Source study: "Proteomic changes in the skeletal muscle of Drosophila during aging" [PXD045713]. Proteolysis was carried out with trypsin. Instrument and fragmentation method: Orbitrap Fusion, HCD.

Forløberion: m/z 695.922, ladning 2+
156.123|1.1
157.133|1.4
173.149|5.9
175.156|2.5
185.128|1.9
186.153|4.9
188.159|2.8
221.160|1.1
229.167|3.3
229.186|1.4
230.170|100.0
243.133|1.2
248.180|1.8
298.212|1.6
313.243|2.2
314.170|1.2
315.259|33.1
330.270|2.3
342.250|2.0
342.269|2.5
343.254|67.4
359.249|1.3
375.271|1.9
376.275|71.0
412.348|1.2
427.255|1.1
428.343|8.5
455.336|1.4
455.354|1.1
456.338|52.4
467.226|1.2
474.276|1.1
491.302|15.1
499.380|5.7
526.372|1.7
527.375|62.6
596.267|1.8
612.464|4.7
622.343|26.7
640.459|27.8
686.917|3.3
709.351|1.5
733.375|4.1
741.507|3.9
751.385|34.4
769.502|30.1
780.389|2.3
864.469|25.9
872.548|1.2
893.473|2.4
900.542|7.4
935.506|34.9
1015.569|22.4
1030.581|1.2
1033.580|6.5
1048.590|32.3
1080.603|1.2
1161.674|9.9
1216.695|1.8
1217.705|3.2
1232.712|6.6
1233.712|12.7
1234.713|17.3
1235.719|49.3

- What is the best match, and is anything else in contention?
  (tmt)-LLAIEMDK(tmt), 0.99

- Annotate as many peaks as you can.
  376.28 (y1); 491.30 (y2); 622.34 (y3); 751.39 (y4); 864.47 (y5); 935.51 (y6); 1048.59 (y7); 343.25 (b1); 456.34 (b2); 527.38 (b3); 640.46 (b4); 769.50 (b5); 900.54 (b6); 1015.57 (b7); 359.25 (y1-NH3); 474.28 (y2-NH3); 733.38 (y4-H2O); 1030.58 (y7-H2O); 315.26 (a1); 428.34 (a2); 499.38 (a3); 612.46 (a4); 741.51 (a5); 872.55 (a6); 686.92 (parent-H2O 2+); 157.13 (internal-LA-CO); 185.13 (internal-LA); 243.13 (internal-IE); 298.21 (internal-LAI); 314.17 (internal-AIE); 427.26 (internal-LAIE); 230.17 (cleaved tag)

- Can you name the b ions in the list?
  b1, b2, b3, b4, b5, b6 and b7.

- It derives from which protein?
  tyrosinase (Q27598), residues 529 to 536 (not unique: other genes encoding it, 1).

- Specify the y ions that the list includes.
  y1, y2, y3, y4, y5, y6 and y7.